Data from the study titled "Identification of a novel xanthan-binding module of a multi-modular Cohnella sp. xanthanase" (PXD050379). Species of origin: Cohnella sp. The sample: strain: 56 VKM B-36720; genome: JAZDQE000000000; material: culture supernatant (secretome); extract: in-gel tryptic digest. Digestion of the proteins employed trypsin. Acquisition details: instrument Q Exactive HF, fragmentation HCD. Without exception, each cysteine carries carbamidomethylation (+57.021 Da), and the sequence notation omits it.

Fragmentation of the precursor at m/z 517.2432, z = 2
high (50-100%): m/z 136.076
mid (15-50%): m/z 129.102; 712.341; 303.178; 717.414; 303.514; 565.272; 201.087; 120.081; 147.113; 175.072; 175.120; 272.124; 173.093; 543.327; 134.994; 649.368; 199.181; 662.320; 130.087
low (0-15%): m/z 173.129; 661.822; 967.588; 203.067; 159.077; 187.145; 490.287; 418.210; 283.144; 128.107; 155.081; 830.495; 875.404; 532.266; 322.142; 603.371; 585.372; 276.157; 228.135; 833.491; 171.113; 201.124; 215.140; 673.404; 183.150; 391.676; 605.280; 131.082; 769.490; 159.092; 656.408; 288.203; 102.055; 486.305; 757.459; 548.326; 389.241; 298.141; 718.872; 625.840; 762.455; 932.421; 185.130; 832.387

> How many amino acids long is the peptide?
8 residues.

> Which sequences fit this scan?
TGYFFDQR, near certain

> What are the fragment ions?
120.081 imm. F, 131.082 a(2), 136.076 imm. Y, 159.077 b(2), 175.120 y(1), 283.144 y(4)^2, 303.178 y(2), 322.142 b(3), 418.210 y(3), 565.272 y(4), 712.341 y(5), 875.404 y(6), 932.421 y(7)

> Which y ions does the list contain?
y1, y2, y3, y4, y5, y6 and y7.